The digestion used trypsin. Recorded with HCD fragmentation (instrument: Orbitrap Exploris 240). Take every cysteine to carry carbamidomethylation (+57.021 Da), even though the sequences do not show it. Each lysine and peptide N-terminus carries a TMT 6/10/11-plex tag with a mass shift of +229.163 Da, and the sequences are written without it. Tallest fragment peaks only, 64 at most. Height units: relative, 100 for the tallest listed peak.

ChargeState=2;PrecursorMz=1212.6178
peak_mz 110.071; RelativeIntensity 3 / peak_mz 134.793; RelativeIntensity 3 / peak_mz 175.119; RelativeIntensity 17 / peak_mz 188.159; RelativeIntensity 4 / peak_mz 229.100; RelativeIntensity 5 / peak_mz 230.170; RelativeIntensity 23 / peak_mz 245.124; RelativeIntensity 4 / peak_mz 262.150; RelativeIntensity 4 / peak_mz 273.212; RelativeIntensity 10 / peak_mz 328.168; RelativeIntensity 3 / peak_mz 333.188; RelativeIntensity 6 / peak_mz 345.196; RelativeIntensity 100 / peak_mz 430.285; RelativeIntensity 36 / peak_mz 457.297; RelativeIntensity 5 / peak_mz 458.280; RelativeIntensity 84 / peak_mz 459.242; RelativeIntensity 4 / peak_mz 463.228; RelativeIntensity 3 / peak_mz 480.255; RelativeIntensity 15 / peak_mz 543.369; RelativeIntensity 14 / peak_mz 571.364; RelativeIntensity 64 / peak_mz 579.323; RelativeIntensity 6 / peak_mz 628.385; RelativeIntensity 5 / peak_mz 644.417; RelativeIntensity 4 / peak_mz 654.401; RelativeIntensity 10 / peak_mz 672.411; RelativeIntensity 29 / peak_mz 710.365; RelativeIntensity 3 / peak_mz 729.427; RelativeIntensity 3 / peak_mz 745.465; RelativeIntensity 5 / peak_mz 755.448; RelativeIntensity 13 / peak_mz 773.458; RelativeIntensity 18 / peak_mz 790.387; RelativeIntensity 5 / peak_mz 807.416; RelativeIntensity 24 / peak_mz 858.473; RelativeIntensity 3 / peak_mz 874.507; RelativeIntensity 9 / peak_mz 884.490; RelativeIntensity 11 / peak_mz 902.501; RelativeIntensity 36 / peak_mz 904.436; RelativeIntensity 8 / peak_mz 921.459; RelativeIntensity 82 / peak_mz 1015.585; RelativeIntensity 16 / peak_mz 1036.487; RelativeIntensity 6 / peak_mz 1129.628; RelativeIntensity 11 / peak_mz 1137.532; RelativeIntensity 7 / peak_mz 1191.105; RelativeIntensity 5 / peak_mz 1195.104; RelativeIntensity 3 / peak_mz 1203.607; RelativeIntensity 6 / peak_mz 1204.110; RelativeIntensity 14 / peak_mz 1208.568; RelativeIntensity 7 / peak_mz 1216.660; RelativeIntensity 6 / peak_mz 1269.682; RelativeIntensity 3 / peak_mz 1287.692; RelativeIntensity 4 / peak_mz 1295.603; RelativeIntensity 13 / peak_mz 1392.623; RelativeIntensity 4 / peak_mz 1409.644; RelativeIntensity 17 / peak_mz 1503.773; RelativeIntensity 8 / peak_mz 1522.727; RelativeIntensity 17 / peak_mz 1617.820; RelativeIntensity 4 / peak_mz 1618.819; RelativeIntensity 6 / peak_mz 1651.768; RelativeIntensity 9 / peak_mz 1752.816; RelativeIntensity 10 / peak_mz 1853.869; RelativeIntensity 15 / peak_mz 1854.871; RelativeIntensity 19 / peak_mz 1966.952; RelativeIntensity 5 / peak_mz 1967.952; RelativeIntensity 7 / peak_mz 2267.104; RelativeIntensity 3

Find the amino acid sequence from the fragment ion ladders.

Charge 2+ and m/z 1212.6178 put the neutral mass of the precursor at 2423.221 Da.

Here is the y series, read from the C-terminus and starting from water plus a proton (19.018):
y1 175.119: +156.101 = R
y2 262.150: +87.031 = S
y3 333.188: +71.038 = A
y4 480.255: +147.067 = F
y5 579.323: +99.068 = V
y6 710.365: +131.042 = M
y7 807.416: +97.051 = P
y8 921.459: +114.043 = N
y9 1036.487: +115.028 = D
y10 1137.532: +101.045 = T
y11 1208.568: +71.036 = A
y12 1295.603: +87.035 = S
y13 1409.644: +114.041 = N
y14 1522.727: +113.083 = L/I
y15 1651.768: +129.041 = E
y16 1752.816: +101.048 = T
y17 1853.869: +101.053 = T
y18 1966.952: +113.083 = L/I
Difference between MH+ and the last y ion: 457.28 = a gap that may be D + L/I, or E + V, after taking off the terminal +229.16 (this step gives no order)

The b ions, taken from the N-terminus, build up from a proton (1.007):
b1 345.196: +344.189 = D with the terminal +229.16
b2 458.280: +113.084 = L/I
b3 571.364: +113.084 = L/I
b4 672.411: +101.047 = T
b5 773.458: +101.047 = T
b6 902.501: +129.043 = E
b7 1015.585: +113.084 = L/I
b8 1129.628: +114.043 = N
b9 1216.660: +87.032 = S
b10 1287.692: +71.032 = A
b12 1503.773: +216.081 = a gap that may be D + T, or E + S (this step gives no order)
b13 1617.820: +114.047 = N

Match: DIITTELNSATDNPMVFASR, calculated mass 2423.221 Da. The masses do not tell L from I, so that choice is not read from the ladders.

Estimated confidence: high
Fragment matches:
y1	175.119
y2	262.150
y3	333.188
y4	480.255
y5	579.323
y6	710.365
y7	807.416
y8	921.459
y9	1036.487
y10	1137.532
y11	1208.568
y12	1295.603
y13	1409.644
y14	1522.727
y15	1651.768
y16	1752.816
y17	1853.869
y18	1966.952
b1	345.196
b2	458.280
b3	571.364
b4	672.411
b5	773.458
b6	902.501
b7	1015.585
b8	1129.628
b9	1216.660
b10	1287.692
b12	1503.773
b13	1617.820
y2-NH3	245.124
y4-NH3	463.228
y7-NH3	790.387
y8-NH3	904.436
y13-NH3	1392.623
b4-H2O	654.401
b5-H2O	755.448
b6-H2O	884.490
b10-H2O	1269.682
a2	430.285
a3	543.369
a4	644.417
a5	745.465
a6	874.507
parent-H2O(2+)	1203.607
parent-NH3(2+)	1204.110
internal PM	229.100
internal PMV	328.168
cleaved tag	230.170
b13 iso1	1618.819
y17 iso1	1854.871
y18 iso1	1967.952